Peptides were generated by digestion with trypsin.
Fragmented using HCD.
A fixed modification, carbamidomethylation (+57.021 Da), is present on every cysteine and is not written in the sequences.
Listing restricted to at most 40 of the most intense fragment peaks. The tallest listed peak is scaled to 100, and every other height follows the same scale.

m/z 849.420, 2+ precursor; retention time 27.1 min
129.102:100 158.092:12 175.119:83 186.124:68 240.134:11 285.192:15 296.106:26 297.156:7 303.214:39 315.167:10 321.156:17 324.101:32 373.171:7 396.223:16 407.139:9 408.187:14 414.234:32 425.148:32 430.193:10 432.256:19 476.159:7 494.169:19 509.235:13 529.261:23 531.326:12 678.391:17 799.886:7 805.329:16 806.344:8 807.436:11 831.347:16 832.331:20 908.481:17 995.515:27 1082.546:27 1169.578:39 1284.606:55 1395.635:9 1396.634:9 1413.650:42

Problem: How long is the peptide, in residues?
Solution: Peptide length = 15 residues.

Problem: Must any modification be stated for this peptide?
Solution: None to report.

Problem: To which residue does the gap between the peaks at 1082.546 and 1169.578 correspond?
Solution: Difference 87.032, in line with serine (S) (residue mass 87.032).

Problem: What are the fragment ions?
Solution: 175.119 = y1 +R | 303.214 = y2 +K | 432.256 = y3 +E | 531.326 = y4 +V | 678.391 = y5 +F | 807.436 = y6 +E | 908.481 = y7 +T | 995.515 = y8 +S | 1082.546 = y9 +S | 1169.578 = y10 +S | 1284.606 = y11 +D | 1413.650 = y12 +E | 799.886 = y14 2+ +GK | 285.192 = b3 +VGK | 414.234 = b4 +E | 529.261 = b5 +D | 1395.635 = b13 | 158.092 = y1-NH3 | 1396.634 = y12-NH3 | 396.223 = b4-H2O | 129.102 = a2 | 186.124 = int. GK | 297.156 = int. GKE-H2O | 315.167 = int. GKE | 373.171 = int. KED | 430.193 = int. GKED

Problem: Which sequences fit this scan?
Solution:
1. VGKEDSSSTEFVEKR, probability 0.99

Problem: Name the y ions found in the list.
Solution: y1, y2, y3, y4, y5, y6, y7, y8, y9, y10, y11, y12 and y14.

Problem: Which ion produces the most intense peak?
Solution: m/z: 129.102 | Ion: a2 | Description: the first 2 residues (VG), charge 1+, minus CO

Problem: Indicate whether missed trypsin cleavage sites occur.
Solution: Cleavage was missed after K3 and K14, for a total of 2.

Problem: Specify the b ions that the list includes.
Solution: b3, b4, b5 and b13.